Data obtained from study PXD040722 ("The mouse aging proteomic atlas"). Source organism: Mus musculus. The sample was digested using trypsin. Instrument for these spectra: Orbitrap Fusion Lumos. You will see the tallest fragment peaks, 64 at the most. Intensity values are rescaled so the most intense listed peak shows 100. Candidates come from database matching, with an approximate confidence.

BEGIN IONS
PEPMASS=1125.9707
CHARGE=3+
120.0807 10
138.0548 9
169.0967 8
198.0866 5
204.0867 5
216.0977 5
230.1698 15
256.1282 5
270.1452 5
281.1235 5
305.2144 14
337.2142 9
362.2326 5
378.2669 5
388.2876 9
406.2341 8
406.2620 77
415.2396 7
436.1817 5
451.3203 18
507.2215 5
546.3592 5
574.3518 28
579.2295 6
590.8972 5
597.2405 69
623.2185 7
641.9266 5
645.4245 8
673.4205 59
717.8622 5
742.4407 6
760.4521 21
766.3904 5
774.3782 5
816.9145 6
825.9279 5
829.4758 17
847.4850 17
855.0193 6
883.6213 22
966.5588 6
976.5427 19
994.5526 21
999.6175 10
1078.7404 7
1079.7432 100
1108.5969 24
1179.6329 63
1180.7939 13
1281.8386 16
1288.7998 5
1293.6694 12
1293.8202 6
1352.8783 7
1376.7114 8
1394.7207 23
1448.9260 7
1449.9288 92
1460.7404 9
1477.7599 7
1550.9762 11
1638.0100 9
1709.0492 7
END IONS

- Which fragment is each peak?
  m/z 451.3203: y1 +K[TMTpro]
m/z 883.6213: y2 +K[TMTpro]
m/z 1079.7432: y4 +PV
m/z 1180.7939: y5 +T
m/z 590.8972: y5^2+
m/z 1281.8386: y6 +T
m/z 1352.8783: y7 +A
m/z 1449.9288: y8 +P
m/z 1550.9762: y9 +T
m/z 1638.0100: y10 +S
m/z 1709.0492: y11 +A
m/z 855.0193: y11^2+
m/z 406.2620: b1 +[TMTpro]-T
m/z 574.3518: b3 +PA
m/z 673.4205: b4 +V
m/z 760.4521: b5 +S
m/z 847.4850: b6 +S
m/z 994.5526: b7 +F
m/z 1108.5969: b8 +N
m/z 1179.6329: b9 +A
m/z 1293.6694: b10 +N
m/z 1394.7207: b11 +T
m/z 742.4407: b5-H2O
m/z 829.4758: b6-H2O
m/z 976.5427: b7-H2O
m/z 1376.7114: b11-H2O
m/z 1477.7599: b12-H2O
m/z 378.2669: a1
m/z 546.3592: a3
m/z 645.4245: a4
m/z 966.5588: a7
m/z 169.0967: int(PA)
m/z 198.0866: int(NT-H2O)
m/z 216.0977: int(NT)
m/z 270.1452: int(TPA)
m/z 436.1817: int(SSFN)
m/z 120.0807: immonium F
m/z 305.2144: tag ion

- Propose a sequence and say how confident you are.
  [TMTpro]-TPAVSSFNANTTATASTPATTPVK[TMTpro]K[TMTpro] (confidence 99%)

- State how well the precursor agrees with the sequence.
  The calculated value is m/z 1125.9695, and the resulting error is +1.1 ppm.

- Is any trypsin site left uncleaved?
  1 left uncut: after K24.

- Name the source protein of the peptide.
  Sciellin (Scel, Q9EQG3), residues 109 to 133.

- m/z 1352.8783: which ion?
  Peak m/z 1352.8783 -> y7: the last 7 residues (ATTPVKK), charge 1+.